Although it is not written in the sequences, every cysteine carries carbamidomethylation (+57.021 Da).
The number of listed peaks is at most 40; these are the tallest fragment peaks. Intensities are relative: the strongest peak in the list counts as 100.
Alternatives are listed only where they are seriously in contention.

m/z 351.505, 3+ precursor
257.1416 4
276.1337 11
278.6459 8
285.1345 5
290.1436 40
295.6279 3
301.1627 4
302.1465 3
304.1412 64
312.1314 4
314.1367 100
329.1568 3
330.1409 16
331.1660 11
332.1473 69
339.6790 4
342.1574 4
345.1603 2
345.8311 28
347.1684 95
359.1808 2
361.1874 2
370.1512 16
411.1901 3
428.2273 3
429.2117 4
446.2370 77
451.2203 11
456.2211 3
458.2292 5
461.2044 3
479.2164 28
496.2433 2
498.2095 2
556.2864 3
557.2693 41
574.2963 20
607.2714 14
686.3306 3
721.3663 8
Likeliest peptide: HGHFQVN[Deamidated]GR
Chance of being right: 90%
Alternative assignments: nothing close
PTMs: deamidation on N7
Formula: C45H65N17O13
Monoisotopic mass: 1051.4948 Da
Intensity explained: 85%
Protein match: Small ribosomal subunit protein uS4A (rpsD1, Q1D749)
Organism: Myxococcus xanthus
Measured neutral mass: 1051.493 Da
Order not fixed by the main ion series: G2-H3, G8-R9
Identified fragments:
257.14  internal-HF-CO
276.13  internal-FQ
285.13  internal-HF
295.63  b5-NH3^2
304.14  b5^2
314.14  b3-H2O
329.16  y3-H2O
330.14  y3-NH3
332.15  b3
342.16  internal-GHF
345.16  b6-NH3^2
345.83  p-NH3^3
347.17  y3
361.19  y6^2
411.19  b7^2
428.23  y4-H2O
429.21  y4-NH3
446.24  y4
451.22  a4
458.23  y8^2
461.20  b4-H2O
479.22  b4
557.27  y5-NH3
574.30  y5
607.27  b5
721.37  y6

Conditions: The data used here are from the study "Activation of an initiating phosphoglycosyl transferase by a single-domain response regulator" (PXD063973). The sample under study is from Myxococcus xanthus DK 1622. Conditions of this sample: strain: DK1622 background; material: cells. The sample was digested using trypsin. Acquisition details: instrument Orbitrap Exploris 480, fragmentation HCD.